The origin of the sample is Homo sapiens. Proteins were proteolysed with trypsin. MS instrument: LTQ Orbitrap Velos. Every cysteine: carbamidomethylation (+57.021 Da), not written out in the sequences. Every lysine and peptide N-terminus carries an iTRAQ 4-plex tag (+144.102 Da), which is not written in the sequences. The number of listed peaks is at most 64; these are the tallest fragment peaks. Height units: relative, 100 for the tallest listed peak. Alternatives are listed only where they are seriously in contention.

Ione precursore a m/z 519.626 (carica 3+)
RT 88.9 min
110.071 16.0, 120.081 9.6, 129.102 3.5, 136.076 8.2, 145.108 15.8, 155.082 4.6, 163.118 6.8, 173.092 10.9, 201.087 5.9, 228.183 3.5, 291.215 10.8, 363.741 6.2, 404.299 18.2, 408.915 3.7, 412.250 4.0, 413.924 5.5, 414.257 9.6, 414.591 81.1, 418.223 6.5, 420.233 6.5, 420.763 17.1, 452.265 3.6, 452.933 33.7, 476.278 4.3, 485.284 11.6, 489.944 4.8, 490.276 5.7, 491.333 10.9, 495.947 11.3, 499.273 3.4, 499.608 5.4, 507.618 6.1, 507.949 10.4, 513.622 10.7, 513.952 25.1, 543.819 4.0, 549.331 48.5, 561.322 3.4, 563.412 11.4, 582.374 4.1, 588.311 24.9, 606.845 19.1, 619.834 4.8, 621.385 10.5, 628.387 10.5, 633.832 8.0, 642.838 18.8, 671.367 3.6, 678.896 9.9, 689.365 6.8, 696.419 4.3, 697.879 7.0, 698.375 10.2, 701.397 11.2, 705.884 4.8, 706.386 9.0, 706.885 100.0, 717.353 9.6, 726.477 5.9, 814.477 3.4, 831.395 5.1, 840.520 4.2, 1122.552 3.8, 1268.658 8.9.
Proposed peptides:
* LQSDNEYKK, moderate
* LQSDENYKK, very weak
Precursor neutral mass: 1555.856 Da
Peak annotations for the first candidate:
136.076 → immonium Y
145.108 → intact tag
291.215 → y1+
363.741 → y3++
476.278 → y5-H2O++
485.284 → y5++
513.622 → parent-H2O+++
513.952 → parent-NH3+++
563.412 → y2+
588.311 → b4+
633.832 → b8++
726.477 → y3+
831.395 → b6+